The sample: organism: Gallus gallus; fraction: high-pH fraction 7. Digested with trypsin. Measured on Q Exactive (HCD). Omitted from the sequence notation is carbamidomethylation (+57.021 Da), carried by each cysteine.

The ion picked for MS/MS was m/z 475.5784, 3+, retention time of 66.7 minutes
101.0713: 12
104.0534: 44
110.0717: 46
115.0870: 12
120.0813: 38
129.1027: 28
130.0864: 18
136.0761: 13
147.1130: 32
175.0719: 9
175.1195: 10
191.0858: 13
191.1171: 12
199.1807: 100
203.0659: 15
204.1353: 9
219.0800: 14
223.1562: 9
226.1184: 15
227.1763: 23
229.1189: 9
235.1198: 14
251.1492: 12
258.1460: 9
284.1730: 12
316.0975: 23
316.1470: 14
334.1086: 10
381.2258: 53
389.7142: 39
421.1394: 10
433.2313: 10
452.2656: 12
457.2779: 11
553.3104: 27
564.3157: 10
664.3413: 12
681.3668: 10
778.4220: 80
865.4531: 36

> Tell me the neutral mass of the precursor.
Take the m/z, subtract 1.00728, multiply what remains by 3, and you get 1423.713 Da.

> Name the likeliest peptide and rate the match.
1. LLDSMSPQTAPHK (0.99)

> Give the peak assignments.
147.1130 = y1 | 284.1730 = y2 | 381.2258 = y3 | 191.1171 = y3++ | 452.2656 = y4 | 553.3104 = y5 | 681.3668 = y6 | 778.4220 = y7 | 389.7142 = y7++ | 865.4531 = y8 | 433.2313 = y8++ | 227.1763 = b2 | 129.1027 = y1-H2O | 130.0864 = y1-NH3 | 664.3413 = y6-NH3 | 199.1807 = a2 | 175.0719 = int DS-CO | 191.0858 = int SM-CO | 203.0659 = int DS | 219.0800 = int SM | 226.1184 = int PQ | 229.1189 = int LD | 235.1198 = int PH | 316.0975 = int DSM-H2O | 334.1086 = int DSM | 421.1394 = int DSMS | 101.0713 = Q immonium | 104.0534 = M immonium | 110.0717 = H immonium

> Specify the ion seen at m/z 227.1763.
For m/z 227.1763, the assignment is b2: the first 2 residues (LL), charge 1+.

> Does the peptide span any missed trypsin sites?
None present.

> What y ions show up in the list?
y1, y2, y3, y4, y5, y6, y7 and y8.

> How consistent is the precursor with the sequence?
Since the calculated m/z is 475.5783, the error works out to +0.3 ppm.